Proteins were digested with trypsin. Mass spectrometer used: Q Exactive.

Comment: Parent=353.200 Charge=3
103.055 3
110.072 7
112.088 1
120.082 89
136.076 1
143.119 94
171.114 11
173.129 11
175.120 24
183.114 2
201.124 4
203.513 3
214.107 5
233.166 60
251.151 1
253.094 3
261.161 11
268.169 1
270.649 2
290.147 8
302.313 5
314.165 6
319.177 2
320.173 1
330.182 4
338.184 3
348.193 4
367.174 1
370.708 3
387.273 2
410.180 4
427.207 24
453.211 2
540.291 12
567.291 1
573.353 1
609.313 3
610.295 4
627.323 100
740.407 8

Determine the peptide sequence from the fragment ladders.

With m/z 353.200 and charge 3+, the precursor has a neutral mass of 1056.578 Da.

The y series is read from the C-terminus and starts from water plus a proton (19.018):
y1 175.120: +156.102 = R
y2 290.147: +115.027 = D
y3 427.207: +137.060 = H
y4 540.291: +113.084 = L/I
y5 627.323: +87.032 = S
y6 740.407: +113.084 = L/I
End of the y ladder to MH+: 317.18 = a gap (residues unknown)

Putting the steps together: [317.18]LSLHDR. This is not a full sequence. Each L may be isoleucine.

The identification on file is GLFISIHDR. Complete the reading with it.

The gap of 317.18 is GLF, calculated 317.174.
Calculated mass 1056.572 Da; observed 1056.578 Da.

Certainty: 99%
Assigned peaks:
110.072: immonium H
112.088: immonium R-NH3
120.082: immonium F
143.119: a2
171.114: b2
173.129: internal-IS-CO
175.120: y1
183.114: internal-IS-H2O
201.124: internal-IS
214.107: y3^2
233.166: internal-LF-CO
251.151: internal-IH
253.094: internal-HD
261.161: internal-LF
270.649: y4^2
290.147: y2
314.165: y5^2
320.173: internal-SIH-H2O
330.182: internal-FIS-H2O
338.184: internal-SIH
348.193: internal-FIS
370.708: y6^2
410.180: y3-NH3
427.207: y3
453.211: internal-SIHD
540.291: y4
609.313: y5-H2O
610.295: y5-NH3
627.323: y5
740.407: y6